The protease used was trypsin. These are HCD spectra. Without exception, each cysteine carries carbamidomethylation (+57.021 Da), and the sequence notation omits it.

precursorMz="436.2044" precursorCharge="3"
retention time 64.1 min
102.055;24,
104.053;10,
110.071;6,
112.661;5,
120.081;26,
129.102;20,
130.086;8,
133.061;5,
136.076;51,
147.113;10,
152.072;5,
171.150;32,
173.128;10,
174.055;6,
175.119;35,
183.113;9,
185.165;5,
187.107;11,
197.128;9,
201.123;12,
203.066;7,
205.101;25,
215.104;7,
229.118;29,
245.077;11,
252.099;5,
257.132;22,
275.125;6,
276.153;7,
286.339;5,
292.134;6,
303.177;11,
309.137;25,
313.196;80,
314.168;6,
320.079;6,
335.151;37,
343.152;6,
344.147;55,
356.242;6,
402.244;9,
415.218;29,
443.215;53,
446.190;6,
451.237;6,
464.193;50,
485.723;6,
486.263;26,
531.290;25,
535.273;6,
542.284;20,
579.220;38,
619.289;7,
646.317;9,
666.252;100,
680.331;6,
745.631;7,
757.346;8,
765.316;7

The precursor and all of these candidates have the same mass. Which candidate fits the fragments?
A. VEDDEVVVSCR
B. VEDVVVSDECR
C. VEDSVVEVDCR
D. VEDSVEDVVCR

B, which is VEDVVVSDECR.

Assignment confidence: very strong, 99%
Ion assignments:
ion	m/z
y1	175.119
y2	335.151
y3	464.193
y4	579.220
y5	666.252
y6	765.316
b2	229.118
b3	344.147
b4	443.215
b5	542.284
a2	201.123
a4	415.218
int. VS	187.107
int. SD	203.066
int. DV	215.104
int. ED	245.077
Imm-E	102.055